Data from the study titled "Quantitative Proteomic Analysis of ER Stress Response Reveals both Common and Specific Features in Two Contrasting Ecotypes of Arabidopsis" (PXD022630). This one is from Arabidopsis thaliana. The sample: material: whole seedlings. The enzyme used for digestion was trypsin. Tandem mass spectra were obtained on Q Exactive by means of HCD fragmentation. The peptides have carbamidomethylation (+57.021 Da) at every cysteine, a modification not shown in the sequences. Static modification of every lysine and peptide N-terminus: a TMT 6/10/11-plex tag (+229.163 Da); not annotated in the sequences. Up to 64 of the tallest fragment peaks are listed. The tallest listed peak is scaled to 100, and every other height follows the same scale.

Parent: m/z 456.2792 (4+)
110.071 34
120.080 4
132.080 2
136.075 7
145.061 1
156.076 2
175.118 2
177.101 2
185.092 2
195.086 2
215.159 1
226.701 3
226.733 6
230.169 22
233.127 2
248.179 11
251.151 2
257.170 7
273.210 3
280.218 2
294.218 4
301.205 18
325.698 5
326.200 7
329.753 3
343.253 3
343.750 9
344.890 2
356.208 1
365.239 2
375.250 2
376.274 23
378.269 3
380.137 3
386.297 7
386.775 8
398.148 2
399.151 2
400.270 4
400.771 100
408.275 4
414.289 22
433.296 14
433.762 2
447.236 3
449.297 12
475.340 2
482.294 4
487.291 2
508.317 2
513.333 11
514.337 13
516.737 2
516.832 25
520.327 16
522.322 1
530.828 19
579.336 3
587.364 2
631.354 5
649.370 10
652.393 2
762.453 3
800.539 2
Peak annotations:
y1 +K: 376.274
y2 +G: 433.296
y3 +S: 520.327
y4 +E: 649.370
y5 +I: 762.453
b1^2 +K: 294.218
b2^2 +V: 343.750
b3 +N: 800.539
b3^2: 400.771
b4^2 +P: 449.297
b5^2 +Y: 530.828
y4-H2O: 631.354
internal SG: 145.061
immonium Y: 136.075
intact tag: 230.169
Matches:
- KVNPYIESGK	99%
Molecular formula: C75[13C]12H143N16[15N]3O22; Intensity explained: 49%; Cleavages seen: 9 of 9; Stretches of unproven order: none